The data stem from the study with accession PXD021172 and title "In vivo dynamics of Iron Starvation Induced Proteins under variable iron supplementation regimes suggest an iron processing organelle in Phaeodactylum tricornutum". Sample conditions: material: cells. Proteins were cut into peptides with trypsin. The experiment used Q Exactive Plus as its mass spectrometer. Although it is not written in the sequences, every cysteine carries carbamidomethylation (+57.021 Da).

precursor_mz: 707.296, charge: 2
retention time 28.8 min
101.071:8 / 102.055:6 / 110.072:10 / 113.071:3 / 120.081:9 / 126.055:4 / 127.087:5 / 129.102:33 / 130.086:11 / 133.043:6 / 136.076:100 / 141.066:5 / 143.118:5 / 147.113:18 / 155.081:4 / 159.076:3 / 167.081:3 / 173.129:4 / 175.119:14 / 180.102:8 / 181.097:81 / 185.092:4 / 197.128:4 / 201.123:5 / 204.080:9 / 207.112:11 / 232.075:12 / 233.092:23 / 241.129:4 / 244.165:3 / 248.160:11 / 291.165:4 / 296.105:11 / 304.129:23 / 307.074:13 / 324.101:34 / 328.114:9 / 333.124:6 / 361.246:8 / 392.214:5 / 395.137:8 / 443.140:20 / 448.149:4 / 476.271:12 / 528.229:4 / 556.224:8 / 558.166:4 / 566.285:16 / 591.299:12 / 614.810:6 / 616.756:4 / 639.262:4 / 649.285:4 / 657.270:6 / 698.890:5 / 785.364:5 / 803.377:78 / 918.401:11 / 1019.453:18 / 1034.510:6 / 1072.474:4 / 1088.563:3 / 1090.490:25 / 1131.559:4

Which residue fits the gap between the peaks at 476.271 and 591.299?
It works out to 115.028, which fits aspartate (D) (residue mass 115.027).

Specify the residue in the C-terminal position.
K, lysine.

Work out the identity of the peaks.
147.113 y1+ +K; 248.160 y2+ +T; 361.246 y3+ +L; 476.271 y4+ +D; 591.299 y5+ +D; 803.377 y7+ +PD; 918.401 y8+ +D; 1019.453 y9+ +T; 1090.490 y10+ +A; 324.101 b2+ +YC; 395.137 b3+ +A; 129.102 y1-H2O+; 130.086 y1-NH3+; 785.364 y7-H2O+; 1072.474 y10-H2O+; 616.756 y11-H2O++; 296.105 a2+; 204.080 int CA-CO; 232.075 int CA; 328.114 int DPD; 333.124 int CAT; 443.140 int DPDD; 448.149 int CATD; 556.224 int PDDDL; 657.270 int PDDDLT; 133.043 Imm-C(cam); 136.076 Imm-Y

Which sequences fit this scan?
YCATDPDDDLTK
Reliability: very strong, 99%